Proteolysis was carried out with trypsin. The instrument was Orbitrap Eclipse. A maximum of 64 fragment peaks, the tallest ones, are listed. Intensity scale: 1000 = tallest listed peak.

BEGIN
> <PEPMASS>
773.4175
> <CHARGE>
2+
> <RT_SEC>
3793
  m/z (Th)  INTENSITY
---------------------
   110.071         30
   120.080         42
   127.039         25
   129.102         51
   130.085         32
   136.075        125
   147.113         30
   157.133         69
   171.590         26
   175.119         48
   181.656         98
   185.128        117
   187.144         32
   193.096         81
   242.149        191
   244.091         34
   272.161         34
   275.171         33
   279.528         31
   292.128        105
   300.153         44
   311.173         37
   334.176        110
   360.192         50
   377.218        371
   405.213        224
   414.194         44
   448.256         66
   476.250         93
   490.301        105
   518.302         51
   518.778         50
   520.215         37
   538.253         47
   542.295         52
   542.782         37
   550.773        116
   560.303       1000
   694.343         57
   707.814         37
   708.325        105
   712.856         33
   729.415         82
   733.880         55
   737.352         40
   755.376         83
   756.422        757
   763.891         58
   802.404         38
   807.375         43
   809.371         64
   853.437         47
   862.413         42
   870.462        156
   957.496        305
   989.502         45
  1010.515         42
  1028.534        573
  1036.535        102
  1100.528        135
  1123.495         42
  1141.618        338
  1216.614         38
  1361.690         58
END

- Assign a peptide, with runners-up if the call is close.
  LAGYIASNPVPSTGAK 99%

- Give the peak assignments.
  560.303 = y6 | 756.422 = y8 | 1028.534 = y11 | 377.218 = a4 | 1141.618 = y12 | 957.496 = y10 | 405.213 = b4 | 242.149 = b3 | 870.462 = y9 | 136.075 = Y immonium | 185.128 = b2 | 334.176 = int. GYI | 292.128 = int. AGY | 490.301 = a5 | 157.133 = a2 | 1361.690 = y14 | 542.295 = y6-H2O | 129.102 = y1-H2O | 518.302 = b5 | 853.437 = y9-NH3 | 414.194 = int. PSTGA | 1010.515 = y11-H2O | 311.173 = int. NPV | 272.161 = int. IAS | 275.171 = y3 | 130.085 = y1-NH3 | 147.113 = y1

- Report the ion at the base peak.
  The signal at m/z 560.303 is annotated y6: the last 6 residues (PSTGAK), charge 1+.

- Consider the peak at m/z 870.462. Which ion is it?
  At m/z 870.462 the ion is y9, which denotes the last 9 residues (NPVPSTGAK), charge 1+.

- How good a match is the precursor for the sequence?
  Since the calculated m/z is 773.4172, the error works out to +0.4 ppm.